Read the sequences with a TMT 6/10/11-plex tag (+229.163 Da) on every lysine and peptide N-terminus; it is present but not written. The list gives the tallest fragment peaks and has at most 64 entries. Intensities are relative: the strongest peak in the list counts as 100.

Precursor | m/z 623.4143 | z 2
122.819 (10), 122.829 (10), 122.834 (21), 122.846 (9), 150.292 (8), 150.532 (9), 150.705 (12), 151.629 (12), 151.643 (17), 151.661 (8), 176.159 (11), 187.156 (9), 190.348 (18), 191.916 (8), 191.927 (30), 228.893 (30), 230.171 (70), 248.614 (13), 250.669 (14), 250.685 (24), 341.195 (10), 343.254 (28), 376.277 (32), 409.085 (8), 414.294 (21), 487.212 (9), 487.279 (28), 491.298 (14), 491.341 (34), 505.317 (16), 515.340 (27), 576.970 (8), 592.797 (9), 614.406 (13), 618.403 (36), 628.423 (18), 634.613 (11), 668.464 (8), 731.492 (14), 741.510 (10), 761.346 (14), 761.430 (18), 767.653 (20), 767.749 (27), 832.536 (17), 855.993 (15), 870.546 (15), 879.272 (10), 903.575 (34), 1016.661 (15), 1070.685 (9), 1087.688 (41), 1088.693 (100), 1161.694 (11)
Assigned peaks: intact tag = 230.171, b1 = 343.254, y1 = 376.277, b2 = 414.294, y2 = 505.317, b3 = 515.340, p-H2O++ = 614.406, y3 = 618.403, b4 = 628.423, y4 = 731.492, b5 = 741.510, y5 = 832.536, b6 = 870.546, y6 = 903.575
Hits: {"LATILEK": "secure, 99%"}
PTMs: only the fixed ones
Theoretical neutral mass: 1244.8110 Da
Mass error: +2.5 ppm
Neutral mass: 1244.814 Da
Residues the ladder does not order: none

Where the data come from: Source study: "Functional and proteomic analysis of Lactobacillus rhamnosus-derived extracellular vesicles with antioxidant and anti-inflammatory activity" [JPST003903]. Sample from Lacticaseibacillus rhamnosus. The sample: strain: BS-Pro-8 (KCTC 15876BP); material: bacterial vesicles (extracellular vesicles and cell-derived vesicles, pooled); method: TMT 6-plex, nano-LC C18, Orbitrap Exploris 480; tmt channels: extracellular vesicles and cell-derived vesicles. Digest: trypsin. Fragmentation = HCD.